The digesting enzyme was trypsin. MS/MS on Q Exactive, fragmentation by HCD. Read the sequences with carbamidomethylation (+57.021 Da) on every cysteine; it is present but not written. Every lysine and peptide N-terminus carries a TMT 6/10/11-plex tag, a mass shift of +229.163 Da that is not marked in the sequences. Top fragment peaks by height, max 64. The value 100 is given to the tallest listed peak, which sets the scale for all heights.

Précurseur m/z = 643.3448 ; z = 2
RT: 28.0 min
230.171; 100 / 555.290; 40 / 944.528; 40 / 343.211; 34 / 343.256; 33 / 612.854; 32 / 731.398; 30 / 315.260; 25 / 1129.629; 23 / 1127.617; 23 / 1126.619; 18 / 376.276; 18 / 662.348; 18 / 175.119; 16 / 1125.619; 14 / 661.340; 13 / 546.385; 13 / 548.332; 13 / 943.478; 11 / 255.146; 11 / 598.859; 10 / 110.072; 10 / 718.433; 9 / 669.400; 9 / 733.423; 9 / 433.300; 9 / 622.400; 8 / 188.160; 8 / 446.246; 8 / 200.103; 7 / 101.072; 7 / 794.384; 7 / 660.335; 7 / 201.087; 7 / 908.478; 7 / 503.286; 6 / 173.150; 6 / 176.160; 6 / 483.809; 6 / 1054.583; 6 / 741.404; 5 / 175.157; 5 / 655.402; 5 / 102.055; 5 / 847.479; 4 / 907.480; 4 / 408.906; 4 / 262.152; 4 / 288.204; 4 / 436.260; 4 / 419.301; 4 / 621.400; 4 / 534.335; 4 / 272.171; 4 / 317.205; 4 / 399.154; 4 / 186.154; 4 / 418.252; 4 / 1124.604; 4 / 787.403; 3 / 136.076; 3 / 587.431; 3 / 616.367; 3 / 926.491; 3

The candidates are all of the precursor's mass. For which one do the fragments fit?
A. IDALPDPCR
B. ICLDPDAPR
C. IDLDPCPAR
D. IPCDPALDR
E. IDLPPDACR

The answer is B, ICLDPDAPR. Count of matched b and y ions: 2 for A, 9 for B, 4 for C, 2 for D and 2 for E.

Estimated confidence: confident
Fragment annotation: 175.12: y1; 272.17: y2; 343.21: y3; 555.29: y5; 343.26: b1; 503.29: b2; 616.37: b3; 731.40: b4; 943.48: b6; 255.15: y2-NH3; 315.26: a1; 399.15: DPDA internal; 230.17: whole tag